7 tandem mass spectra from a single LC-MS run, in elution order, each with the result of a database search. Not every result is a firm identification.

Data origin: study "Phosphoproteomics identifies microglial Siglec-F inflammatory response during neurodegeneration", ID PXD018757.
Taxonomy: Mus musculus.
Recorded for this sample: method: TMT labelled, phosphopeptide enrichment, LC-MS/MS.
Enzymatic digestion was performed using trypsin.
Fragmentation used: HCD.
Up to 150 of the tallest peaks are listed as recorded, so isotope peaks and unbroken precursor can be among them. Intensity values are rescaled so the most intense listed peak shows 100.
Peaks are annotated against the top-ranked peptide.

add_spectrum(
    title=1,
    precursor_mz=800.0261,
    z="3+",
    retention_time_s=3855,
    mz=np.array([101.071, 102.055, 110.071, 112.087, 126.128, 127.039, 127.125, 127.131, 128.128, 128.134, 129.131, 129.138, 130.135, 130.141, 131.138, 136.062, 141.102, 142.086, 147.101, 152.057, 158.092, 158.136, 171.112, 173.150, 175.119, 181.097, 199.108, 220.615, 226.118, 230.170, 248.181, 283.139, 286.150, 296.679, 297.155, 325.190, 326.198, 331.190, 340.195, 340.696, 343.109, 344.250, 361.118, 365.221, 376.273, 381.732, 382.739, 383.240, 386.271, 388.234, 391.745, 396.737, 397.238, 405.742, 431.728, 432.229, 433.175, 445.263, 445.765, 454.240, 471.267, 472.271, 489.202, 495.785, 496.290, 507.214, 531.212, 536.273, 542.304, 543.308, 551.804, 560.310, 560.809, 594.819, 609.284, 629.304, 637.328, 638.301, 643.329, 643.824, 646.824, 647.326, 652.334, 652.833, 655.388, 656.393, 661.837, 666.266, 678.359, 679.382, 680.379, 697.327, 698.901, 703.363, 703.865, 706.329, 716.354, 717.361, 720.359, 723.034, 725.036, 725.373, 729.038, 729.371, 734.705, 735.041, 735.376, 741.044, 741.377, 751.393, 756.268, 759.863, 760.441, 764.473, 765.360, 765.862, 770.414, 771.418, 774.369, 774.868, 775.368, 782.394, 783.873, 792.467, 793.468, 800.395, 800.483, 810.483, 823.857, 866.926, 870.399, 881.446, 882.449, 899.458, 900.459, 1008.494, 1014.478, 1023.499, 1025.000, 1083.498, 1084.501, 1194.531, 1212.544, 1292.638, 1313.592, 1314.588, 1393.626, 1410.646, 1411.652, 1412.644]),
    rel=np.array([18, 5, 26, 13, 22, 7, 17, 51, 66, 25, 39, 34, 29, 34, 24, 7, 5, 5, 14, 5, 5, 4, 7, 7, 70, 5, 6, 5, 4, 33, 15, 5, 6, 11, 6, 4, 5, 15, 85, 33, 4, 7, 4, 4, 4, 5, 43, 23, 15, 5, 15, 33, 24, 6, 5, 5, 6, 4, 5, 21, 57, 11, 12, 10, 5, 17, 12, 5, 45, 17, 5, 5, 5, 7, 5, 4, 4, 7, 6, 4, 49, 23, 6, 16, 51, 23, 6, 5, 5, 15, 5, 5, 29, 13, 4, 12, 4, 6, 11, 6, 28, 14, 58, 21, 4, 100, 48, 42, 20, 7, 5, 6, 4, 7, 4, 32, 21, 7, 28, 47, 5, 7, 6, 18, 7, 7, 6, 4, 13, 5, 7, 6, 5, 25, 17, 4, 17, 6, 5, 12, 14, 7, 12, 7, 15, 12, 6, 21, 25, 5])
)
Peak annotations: 175.119 = y1 +R | 471.267 = y4 +PAQ | 542.304 = y5 +A | 655.388 = y6 +I | 770.414 = y7 +D | 899.458 = y8 +E | 1014.478 = y9 +D | 386.271 = b1 +(+229.16)-R | 158.092 = y1-NH3 | 286.150 = y2-NH3 | 454.240 = y4-NH3 | 881.446 = y8-H2O | 1083.498 = y10-H3PO4 | 1212.544 = y11-H3PO4 | 1313.592 = y12-H3PO4 | 1410.646 = y13-H3PO4 | 296.679 = b3-H3PO4++ | 679.382 = b4-H3PO4 | 340.195 = b4-H3PO4++ | 792.467 = b5-H3PO4 | 396.737 = b5-H3PO4++ | 445.263 = b6-H3PO4++ | 495.785 = b7-H3PO4++ | 560.310 = b8-H3PO4++ | 297.155 = int PAQ | 101.071 = imm. Q | 102.055 = imm. E | 110.071 = imm. H | 112.087 = imm. R-NH3 | 230.170 = tag ion | 126.128 = tag reporter | 127.125 = tag reporter | 127.131 = tag reporter | 128.128 = tag reporter | 128.134 = tag reporter | 129.131 = tag reporter | 129.138 = tag reporter | 130.135 = tag reporter | 130.141 = tag reporter | 131.138 = tag reporter | 340.696 = b4-H3PO4++ isotope | 397.238 = b5-H3PO4++ isotope | 445.765 = b6-H3PO4++ isotope | 472.271 = y4 isotope | 496.290 = b7-H3PO4++ isotope | 543.308 = y5 isotope | 560.809 = b8-H3PO4++ isotope | 656.393 = y6 isotope | 680.379 = b4-H3PO4 isotope | 771.418 = y7 isotope | 793.468 = b5-H3PO4 isotope | 882.449 = y8-H2O isotope | 900.459 = y8 isotope | 1084.501 = y10-H3PO4 isotope | 1314.588 = y12-H3PO4 isotope | 1411.652 = y13-H3PO4 isotope | 1412.644 = y13-H3PO4 2nd isotope
Proposed peptide: (+229.16)-RHS(+79.97)SLPTES(+79.97)DEDIAPAQR (confidence 65%) or (+229.16)-RHSS(+79.97)LPTES(+79.97)DEDIAPAQR (confidence 30%)

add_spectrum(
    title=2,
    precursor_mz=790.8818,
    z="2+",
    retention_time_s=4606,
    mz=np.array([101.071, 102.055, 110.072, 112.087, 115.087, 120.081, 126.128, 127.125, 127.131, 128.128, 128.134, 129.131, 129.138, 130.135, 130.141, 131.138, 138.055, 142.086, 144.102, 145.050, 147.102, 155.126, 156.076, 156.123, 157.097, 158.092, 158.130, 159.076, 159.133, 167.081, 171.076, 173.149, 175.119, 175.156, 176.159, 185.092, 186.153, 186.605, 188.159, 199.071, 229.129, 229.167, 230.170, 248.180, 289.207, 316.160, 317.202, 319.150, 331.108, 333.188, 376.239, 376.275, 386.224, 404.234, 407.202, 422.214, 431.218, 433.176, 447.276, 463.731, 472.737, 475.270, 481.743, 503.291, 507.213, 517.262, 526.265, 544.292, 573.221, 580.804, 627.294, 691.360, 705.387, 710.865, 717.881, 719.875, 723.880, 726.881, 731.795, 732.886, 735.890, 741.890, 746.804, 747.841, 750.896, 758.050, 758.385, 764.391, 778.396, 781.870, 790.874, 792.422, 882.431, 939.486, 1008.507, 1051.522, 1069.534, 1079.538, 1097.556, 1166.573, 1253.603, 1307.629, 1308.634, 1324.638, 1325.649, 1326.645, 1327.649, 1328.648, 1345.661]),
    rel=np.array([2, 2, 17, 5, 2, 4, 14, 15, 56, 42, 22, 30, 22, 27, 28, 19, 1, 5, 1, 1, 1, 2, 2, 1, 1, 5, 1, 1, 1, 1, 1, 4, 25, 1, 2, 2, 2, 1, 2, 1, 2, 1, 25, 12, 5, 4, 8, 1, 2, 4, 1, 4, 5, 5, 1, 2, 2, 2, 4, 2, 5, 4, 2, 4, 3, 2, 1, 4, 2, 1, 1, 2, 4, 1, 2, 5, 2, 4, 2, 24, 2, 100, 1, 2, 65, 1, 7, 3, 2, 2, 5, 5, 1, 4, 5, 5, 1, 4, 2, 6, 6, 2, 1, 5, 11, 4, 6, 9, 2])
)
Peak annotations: 175.119 = y1 +R | 333.188 = y3 +SA | 503.291 = y5 +AV | 705.387 = y7 +TT | 939.486 = y9 +FS | 317.202 = b1 +(+229.16)-S | 404.234 = b2 +S | 475.270 = b3 +A | 158.092 = y1-NH3 | 229.129 = y2-NH3 | 316.160 = y3-NH3 | 1008.507 = y10-H3PO4 | 1079.538 = y11-H3PO4 | 1166.573 = y12-H3PO4 | 386.224 = b2-H2O | 544.292 = b4-H3PO4 | 691.360 = b5-H3PO4 | 778.396 = b6-H3PO4 | 1051.522 = b9-H3PO4 | 289.207 = a1 | 376.239 = a2 | 447.276 = a3 | 741.890 = precursor-H3PO4++ | 781.870 = precursor-H2O++ | 790.874 = precursor++ | 159.076 = int SA | 112.087 = imm. R-NH3 | 120.081 = imm. F | 230.170 = tag ion | 126.128 = tag reporter | 127.125 = tag reporter | 127.131 = tag reporter | 128.128 = tag reporter | 128.134 = tag reporter | 129.131 = tag reporter | 129.138 = tag reporter | 130.135 = tag reporter | 130.141 = tag reporter | 131.138 = tag reporter
Proposed peptide: (+229.16)-SSAS(+79.97)FSTTAVSAR (confidence 98%)

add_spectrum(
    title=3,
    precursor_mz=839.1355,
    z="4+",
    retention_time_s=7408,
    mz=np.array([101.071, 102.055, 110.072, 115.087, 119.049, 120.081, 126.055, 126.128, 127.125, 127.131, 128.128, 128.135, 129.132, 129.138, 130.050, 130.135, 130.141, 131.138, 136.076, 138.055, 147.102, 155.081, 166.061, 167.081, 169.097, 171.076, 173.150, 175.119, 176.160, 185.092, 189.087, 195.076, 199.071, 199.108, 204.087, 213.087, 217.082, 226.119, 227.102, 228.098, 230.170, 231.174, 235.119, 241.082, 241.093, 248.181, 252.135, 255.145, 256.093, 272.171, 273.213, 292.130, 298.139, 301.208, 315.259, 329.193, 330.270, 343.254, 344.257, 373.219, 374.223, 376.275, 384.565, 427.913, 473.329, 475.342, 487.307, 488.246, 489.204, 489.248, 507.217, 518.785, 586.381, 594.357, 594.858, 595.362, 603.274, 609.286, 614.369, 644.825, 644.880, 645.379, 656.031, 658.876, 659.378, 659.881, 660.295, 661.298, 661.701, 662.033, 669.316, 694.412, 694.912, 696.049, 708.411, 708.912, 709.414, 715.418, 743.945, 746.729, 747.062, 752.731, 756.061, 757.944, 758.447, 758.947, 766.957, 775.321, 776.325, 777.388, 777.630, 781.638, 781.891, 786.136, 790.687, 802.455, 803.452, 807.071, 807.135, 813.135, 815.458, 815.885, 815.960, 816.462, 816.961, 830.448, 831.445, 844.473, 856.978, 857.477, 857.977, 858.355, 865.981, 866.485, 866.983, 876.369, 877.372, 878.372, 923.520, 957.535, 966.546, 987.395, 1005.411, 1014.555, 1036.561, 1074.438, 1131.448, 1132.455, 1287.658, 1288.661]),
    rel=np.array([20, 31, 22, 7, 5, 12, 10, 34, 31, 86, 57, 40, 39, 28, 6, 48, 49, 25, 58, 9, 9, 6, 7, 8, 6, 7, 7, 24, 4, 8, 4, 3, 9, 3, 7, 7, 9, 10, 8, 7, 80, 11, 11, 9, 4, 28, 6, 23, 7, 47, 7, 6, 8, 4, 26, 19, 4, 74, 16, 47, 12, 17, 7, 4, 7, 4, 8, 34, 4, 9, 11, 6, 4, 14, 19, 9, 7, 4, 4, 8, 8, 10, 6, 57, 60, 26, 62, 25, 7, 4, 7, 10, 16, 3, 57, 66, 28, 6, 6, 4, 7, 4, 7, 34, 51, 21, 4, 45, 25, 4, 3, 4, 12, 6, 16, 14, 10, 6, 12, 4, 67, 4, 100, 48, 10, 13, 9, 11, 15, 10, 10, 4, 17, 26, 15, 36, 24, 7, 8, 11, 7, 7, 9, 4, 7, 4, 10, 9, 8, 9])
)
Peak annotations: 175.119 = y1 +R | 272.171 = y2 +P | 373.219 = y3 +T | 488.246 = y4 +D | 603.274 = y5 +D | 660.295 = y6 +G | 775.321 = y7 +D | 876.369 = y8 +T | 1005.411 = y9 +E | 343.254 = b1 +(+229.16)-L | 614.369 = b4 +PSS | 715.418 = b5 +T | 830.448 = b6 +D | 594.357 = b7++ +K(+229.16) | 658.876 = b8++ +E | 708.411 = b9++ +V | 757.944 = b10++ +V | 815.458 = b11++ +D | 865.981 = b12++ +T | 255.145 = y2-NH3 | 858.355 = y8-H2O | 987.395 = y9-H2O | 1074.438 = y10-H3PO4 | 1131.448 = y11-H3PO4 | 746.729 = y13-H2O++ | 856.978 = b12-H2O++ | 315.259 = a1 | 802.455 = a6 | 167.081 = int PS-H2O | 171.076 = int ST-H2O | 185.092 = int PS | 189.087 = int ST | 199.071 = int TD-H2O | 199.108 = int TP | 217.082 = int TD | 487.307 = int K(+229.16)E | 102.055 = imm. E | 230.170 = tag ion | 126.128 = tag reporter | 127.125 = tag reporter | 127.131 = tag reporter | 128.128 = tag reporter | 128.135 = tag reporter | 129.132 = tag reporter | 129.138 = tag reporter | 130.135 = tag reporter | 130.141 = tag reporter | 131.138 = tag reporter | 231.174 = tag ion isotope | 344.257 = b1 isotope | 374.223 = y3 isotope | 489.248 = y4 isotope | 594.858 = b7++ isotope | 595.362 = b7++ 2nd isotope | 659.378 = b8++ isotope | 659.881 = b8++ 2nd isotope | 661.298 = y6 isotope | 708.912 = b9++ isotope | 709.414 = b9++ 2nd isotope | 758.447 = b10++ isotope | 758.947 = b10++ 2nd isotope | 776.325 = y7 isotope | 803.452 = a6 isotope | 815.960 = b11++ isotope | 816.462 = b11++ 2nd isotope | 816.961 = b11++ 3rd isotope | 831.445 = b6 isotope | 857.477 = b12-H2O++ isotope | 857.977 = b12-H2O++ 2nd isotope | 866.485 = b12++ isotope | 866.983 = b12++ 2nd isotope | 877.372 = y8 isotope | 878.372 = y8 2nd isotope | 1132.455 = y11-H3PO4 isotope
Proposed peptide: (+229.16)-LPSSTDK(+229.16)EVVDTLS(+79.97)NGS(+79.97)ETDGDDTPR (confidence 75%) or (+229.16)-LPSSTDK(+229.16)EVVDT(+79.97)LSNGS(+79.97)ETDGDDTPR (confidence 20%) or (+229.16)-LPSSTDK(+229.16)EVVDT(+79.97)LS(+79.97)NGSETDGDDTPR (confidence 5%)

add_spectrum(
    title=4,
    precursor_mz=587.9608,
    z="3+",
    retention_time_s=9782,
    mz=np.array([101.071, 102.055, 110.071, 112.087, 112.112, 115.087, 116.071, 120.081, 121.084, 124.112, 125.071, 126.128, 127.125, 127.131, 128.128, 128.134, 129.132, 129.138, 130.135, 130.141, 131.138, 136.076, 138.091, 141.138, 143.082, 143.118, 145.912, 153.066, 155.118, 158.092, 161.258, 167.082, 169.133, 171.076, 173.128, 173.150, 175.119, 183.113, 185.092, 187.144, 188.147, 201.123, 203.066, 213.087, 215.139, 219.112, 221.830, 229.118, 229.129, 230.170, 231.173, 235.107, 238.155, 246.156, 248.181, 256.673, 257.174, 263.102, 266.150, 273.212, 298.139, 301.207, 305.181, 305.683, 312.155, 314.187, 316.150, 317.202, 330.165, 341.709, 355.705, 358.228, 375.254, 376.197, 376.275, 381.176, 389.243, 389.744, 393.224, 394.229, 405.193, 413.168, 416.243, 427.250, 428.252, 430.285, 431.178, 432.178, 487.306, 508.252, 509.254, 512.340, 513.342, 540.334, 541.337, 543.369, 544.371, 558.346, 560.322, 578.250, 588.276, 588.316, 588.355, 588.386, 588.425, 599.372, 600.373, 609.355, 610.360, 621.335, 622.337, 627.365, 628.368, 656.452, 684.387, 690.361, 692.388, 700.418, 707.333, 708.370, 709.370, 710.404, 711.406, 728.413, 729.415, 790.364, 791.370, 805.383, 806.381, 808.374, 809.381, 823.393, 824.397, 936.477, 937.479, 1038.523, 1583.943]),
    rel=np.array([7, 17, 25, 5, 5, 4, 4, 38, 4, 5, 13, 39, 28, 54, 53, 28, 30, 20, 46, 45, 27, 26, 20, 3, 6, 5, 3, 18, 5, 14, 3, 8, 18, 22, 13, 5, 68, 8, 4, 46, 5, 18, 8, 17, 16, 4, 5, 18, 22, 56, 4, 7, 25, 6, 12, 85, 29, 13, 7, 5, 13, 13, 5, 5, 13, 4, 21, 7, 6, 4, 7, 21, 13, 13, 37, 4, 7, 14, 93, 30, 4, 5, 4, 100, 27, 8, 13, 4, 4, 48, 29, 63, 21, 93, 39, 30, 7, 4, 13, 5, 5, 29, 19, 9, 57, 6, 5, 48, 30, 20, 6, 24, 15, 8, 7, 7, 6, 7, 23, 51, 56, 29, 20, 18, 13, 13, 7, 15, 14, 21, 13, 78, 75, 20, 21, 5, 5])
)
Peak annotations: 175.119 = y1 +R | 246.156 = y2 +A | 393.224 = y3 +F | 508.252 = y4 +D | 621.335 = y5 +L | 708.370 = y6 +S | 823.393 = y7 +D | 936.477 = y8 +L | 301.207 = b1 +(+229.16)-A | 358.228 = b2 +G | 158.092 = y1-NH3 | 229.129 = y2-NH3 | 376.197 = y3-NH3 | 690.361 = y6-H2O | 805.383 = y7-H2O | 427.250 = b3-H3PO4 | 540.334 = b4-H3PO4 | 627.365 = b5-H3PO4 | 707.333 = b5-H2O | 728.413 = b6-H3PO4 | 808.374 = b6-H2O | 273.212 = a1 | 173.128 = int IS-CO | 183.113 = int IS-H2O | 187.144 = int TL-CO | 201.123 = int IS | 203.066 = int DS | 215.139 = int TL | 219.112 = int FA | 229.118 = int LD | 235.107 = int DF-CO | 263.102 = int DF | 298.139 = int LDS-H2O | 312.155 = int TLD-H2O | 316.150 = int LDS | 330.165 = int TLD | 431.178 = int DSLD | 112.087 = imm. R-NH3 | 120.081 = imm. F | 230.170 = tag ion | 126.128 = tag reporter | 127.125 = tag reporter | 127.131 = tag reporter | 128.128 = tag reporter | 128.134 = tag reporter | 129.132 = tag reporter | 129.138 = tag reporter | 130.135 = tag reporter | 130.141 = tag reporter | 131.138 = tag reporter | 121.084 = imm. F isotope | 188.147 = int TL-CO isotope | 231.173 = tag ion isotope | 394.229 = y3 isotope | 428.252 = b3-H3PO4 isotope | 432.178 = int DSLD isotope | 509.254 = y4 isotope | 541.337 = b4-H3PO4 isotope | 622.337 = y5 isotope | 628.368 = b5-H3PO4 isotope | 729.415 = b6-H3PO4 isotope | 806.381 = y7-H2O isotope | 809.381 = b6-H2O isotope | 824.397 = y7 isotope | 937.479 = y8 isotope
Proposed peptide: (+229.16)-AGS(+79.97)ISTLDSLDFAR (confidence 95%)

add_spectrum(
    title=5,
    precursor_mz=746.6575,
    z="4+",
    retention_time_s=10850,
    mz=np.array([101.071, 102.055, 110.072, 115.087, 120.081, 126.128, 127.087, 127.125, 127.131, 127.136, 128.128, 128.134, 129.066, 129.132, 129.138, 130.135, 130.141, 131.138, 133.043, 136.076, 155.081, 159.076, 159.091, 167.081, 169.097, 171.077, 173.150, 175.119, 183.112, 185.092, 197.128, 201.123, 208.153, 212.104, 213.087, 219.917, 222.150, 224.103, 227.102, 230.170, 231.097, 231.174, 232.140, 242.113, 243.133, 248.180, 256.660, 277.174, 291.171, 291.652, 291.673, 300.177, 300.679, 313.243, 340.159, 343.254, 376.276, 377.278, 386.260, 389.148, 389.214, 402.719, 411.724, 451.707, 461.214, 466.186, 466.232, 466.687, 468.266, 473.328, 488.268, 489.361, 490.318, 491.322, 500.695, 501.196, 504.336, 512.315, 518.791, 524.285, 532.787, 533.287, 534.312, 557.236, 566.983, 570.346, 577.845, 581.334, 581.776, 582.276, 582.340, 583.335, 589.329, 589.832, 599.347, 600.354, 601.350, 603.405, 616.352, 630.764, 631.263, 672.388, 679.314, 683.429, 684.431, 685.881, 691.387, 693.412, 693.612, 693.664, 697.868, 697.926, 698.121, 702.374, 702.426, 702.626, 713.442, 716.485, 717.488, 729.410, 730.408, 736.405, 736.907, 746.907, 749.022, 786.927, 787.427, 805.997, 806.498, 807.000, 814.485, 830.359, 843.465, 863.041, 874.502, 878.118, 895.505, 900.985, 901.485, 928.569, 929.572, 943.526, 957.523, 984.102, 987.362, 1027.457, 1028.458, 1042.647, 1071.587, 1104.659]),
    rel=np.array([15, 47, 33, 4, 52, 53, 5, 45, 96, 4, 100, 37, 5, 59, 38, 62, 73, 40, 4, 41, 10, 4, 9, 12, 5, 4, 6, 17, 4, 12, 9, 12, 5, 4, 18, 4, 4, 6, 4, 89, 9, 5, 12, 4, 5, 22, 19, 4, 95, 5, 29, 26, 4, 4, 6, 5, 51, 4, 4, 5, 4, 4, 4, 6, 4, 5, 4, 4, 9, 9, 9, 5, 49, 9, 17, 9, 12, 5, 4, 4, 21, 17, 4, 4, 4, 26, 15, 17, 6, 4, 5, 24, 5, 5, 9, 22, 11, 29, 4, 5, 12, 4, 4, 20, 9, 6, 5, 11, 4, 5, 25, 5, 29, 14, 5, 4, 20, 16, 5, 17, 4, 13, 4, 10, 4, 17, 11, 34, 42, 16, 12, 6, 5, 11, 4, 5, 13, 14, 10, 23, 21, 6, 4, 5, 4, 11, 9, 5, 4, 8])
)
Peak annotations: 376.276 = y1 +K(+229.16) | 490.318 = y2 +N | 603.405 = y3 +L | 716.485 = y4 +I | 928.569 = y6 +PD | 805.997 = y10++ | 222.150 = b2++ +(+229.16)-RG | 389.148 = b4++ +S(+79.97)S(+79.97) | 466.186 = b6++ +PG | 630.764 = b9++ +SLE | 814.485 = y5-NH3 | 512.315 = b3-H3PO4 | 256.660 = b3-H3PO4++ | 679.314 = b4-H3PO4 | 340.159 = b4-H3PO4++ | 500.695 = b7-H2O++ | 557.236 = b8-H2O++ | 581.776 = b9-H3PO4++ | 102.055 = imm. E | 230.170 = tag ion | 126.128 = tag reporter | 127.125 = tag reporter | 127.131 = tag reporter | 127.136 = tag reporter | 128.128 = tag reporter | 128.134 = tag reporter | 129.132 = tag reporter | 129.138 = tag reporter | 130.135 = tag reporter | 130.141 = tag reporter | 131.138 = tag reporter | 231.174 = tag ion isotope | 377.278 = y1 isotope | 466.687 = b6++ isotope | 491.322 = y2 isotope | 501.196 = b7-H2O++ isotope | 582.276 = b9-H3PO4++ isotope | 717.488 = y4 isotope | 806.498 = y10++ isotope | 807.000 = y10++ 2nd isotope | 929.572 = y6 isotope
Proposed peptide: (+229.16)-RGS(+79.97)S(+79.97)PGSLEIPK(+229.16)DLPDILNK(+229.16) (confidence 85%) or (+229.16)-RGS(+79.97)SPGS(+79.97)LEIPK(+229.16)DLPDILNK(+229.16) (confidence 10%)

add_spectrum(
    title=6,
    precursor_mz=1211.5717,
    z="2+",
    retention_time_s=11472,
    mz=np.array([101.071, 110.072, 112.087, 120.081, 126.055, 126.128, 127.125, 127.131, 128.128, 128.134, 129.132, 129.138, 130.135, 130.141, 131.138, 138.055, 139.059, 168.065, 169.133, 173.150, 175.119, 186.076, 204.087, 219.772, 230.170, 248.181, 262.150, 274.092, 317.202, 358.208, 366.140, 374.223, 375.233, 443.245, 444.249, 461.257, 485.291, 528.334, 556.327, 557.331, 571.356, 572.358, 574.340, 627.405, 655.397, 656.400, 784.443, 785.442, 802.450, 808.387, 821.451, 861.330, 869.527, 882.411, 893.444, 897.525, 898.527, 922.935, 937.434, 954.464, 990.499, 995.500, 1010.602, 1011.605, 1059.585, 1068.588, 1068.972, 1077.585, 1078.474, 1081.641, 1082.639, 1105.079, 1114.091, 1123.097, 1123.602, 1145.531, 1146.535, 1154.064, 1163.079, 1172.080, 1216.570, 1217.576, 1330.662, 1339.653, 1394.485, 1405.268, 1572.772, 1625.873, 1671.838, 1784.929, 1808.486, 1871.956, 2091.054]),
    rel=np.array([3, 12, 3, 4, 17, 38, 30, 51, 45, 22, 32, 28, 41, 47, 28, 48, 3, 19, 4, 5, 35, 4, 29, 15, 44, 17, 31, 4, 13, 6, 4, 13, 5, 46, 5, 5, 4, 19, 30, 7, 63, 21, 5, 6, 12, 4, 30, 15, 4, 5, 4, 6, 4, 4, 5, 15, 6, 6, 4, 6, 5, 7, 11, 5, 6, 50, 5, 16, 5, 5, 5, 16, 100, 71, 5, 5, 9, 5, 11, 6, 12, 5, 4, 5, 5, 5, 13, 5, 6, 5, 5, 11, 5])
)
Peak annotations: 175.119 = y1 +R | 262.150 = y2 +S | 375.233 = y3 +L | 571.356 = y5 +PV | 317.202 = b1 +(+229.16)-S | 374.223 = b2 +G | 882.411 = b6 | 995.500 = b7 +L | 358.208 = y3-NH3 | 1145.531 = y12-H3PO4 | 1216.570 = y13-H3PO4 | 443.245 = b3-H3PO4 | 556.327 = b4-H3PO4 | 655.397 = b5-H3PO4 | 784.443 = b6-H3PO4 | 897.525 = b7-H3PO4 | 1010.602 = b8-H3PO4 | 1081.641 = b9-H3PO4 | 112.087 = imm. R-NH3 | 230.170 = tag ion | 126.128 = tag reporter | 127.125 = tag reporter | 127.131 = tag reporter | 128.128 = tag reporter | 128.134 = tag reporter | 129.132 = tag reporter | 129.138 = tag reporter | 130.135 = tag reporter | 130.141 = tag reporter | 131.138 = tag reporter | 444.249 = b3-H3PO4 isotope | 557.331 = b4-H3PO4 isotope | 572.358 = y5 isotope | 656.400 = b5-H3PO4 isotope | 785.442 = b6-H3PO4 isotope | 898.527 = b7-H3PO4 isotope | 1011.605 = b8-H3PO4 isotope | 1082.639 = b9-H3PO4 isotope | 1217.576 = y13-H3PO4 isotope
Proposed peptide: (+229.16)-SGS(+79.97)IVELLAGGGSSC(+57.02)S(+79.97)PVLSR (confidence 75%) or (+229.16)-SGS(+79.97)IVELLAGGGSS(+79.97)C(+57.02)SPVLSR (confidence 10%) or (+229.16)-SGS(+79.97)IVELLAGGGS(+79.97)SC(+57.02)SPVLSR (confidence 10%)

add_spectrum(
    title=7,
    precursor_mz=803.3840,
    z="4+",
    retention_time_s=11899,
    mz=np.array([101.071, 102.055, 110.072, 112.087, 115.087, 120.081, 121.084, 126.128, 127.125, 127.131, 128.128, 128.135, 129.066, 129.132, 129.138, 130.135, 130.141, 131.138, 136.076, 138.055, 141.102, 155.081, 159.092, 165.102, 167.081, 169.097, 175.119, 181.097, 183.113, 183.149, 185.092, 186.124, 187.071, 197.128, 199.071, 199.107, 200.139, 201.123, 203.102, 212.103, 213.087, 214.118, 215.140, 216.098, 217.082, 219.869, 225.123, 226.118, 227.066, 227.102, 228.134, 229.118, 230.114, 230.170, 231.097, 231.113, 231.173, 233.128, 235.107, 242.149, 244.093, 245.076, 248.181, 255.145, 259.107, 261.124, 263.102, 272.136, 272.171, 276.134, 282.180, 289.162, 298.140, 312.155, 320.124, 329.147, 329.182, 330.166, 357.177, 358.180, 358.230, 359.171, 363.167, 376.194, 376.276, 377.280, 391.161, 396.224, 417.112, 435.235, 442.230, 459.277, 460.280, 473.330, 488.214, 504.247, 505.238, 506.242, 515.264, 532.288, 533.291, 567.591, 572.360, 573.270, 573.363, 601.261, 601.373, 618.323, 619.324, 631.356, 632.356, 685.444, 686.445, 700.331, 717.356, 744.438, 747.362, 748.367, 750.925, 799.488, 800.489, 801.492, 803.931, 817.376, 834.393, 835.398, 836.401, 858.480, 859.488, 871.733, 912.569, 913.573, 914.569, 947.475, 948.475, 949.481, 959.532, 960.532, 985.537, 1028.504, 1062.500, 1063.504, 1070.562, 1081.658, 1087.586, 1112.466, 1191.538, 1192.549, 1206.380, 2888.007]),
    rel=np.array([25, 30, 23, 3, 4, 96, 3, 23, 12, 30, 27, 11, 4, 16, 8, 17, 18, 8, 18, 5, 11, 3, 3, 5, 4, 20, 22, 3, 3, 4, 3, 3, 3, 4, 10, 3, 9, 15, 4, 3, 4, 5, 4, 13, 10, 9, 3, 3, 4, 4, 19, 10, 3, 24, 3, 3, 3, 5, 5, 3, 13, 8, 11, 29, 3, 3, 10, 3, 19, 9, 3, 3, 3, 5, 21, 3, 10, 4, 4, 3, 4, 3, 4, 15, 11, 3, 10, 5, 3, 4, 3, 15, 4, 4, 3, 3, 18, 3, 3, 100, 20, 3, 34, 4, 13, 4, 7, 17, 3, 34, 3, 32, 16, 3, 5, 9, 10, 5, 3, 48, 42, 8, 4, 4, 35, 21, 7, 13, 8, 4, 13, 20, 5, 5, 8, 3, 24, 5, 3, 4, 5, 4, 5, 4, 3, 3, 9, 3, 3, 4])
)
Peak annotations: 175.119 = y1 +R | 289.162 = y2 +N | 376.194 = y3 +S | 505.238 = y4 +E | 618.323 = y5 +I | 747.362 = y6 +E | 834.393 = y7 +S | 947.475 = y8 +I | 1062.500 = y9 +D | 1191.538 = y10 +E | 358.230 = b1 +(+229.16)-Q | 459.277 = b2 +T | 572.360 = b3 +L | 685.444 = b4 +I | 799.488 = b5 +N | 912.569 = b6 +I | 272.136 = y2-NH3 | 358.180 = y3-H2O | 359.171 = y3-NH3 | 488.214 = y4-NH3 | 817.376 = y7-NH3 | 282.180 = int IPA | 312.155 = int ISE-H2O | 330.166 = int ISE | 396.224 = int NIPA | 101.071 = imm. Q | 102.055 = imm. E | 112.087 = imm. R-NH3 | 230.170 = tag ion | 126.128 = tag reporter | 127.125 = tag reporter | 127.131 = tag reporter | 128.128 = tag reporter | 128.135 = tag reporter | 129.132 = tag reporter | 129.138 = tag reporter | 130.135 = tag reporter | 130.141 = tag reporter | 131.138 = tag reporter | 231.173 = tag ion isotope | 460.280 = b2 isotope | 506.242 = y4 isotope | 573.363 = b3 isotope | 619.324 = y5 isotope | 686.445 = b4 isotope | 748.367 = y6 isotope | 800.489 = b5 isotope | 801.492 = b5 2nd isotope | 835.398 = y7 isotope | 836.401 = y7 2nd isotope | 1063.504 = y9 isotope | 1192.549 = y10 isotope
Proposed peptide: (+229.16)-QTLINIPALNDSDS(+79.97)EVEDISEIESNR (confidence 50%) or (+229.16)-QTLINIPALNDS(+79.97)DSEVEDISEIESNR (confidence 45%)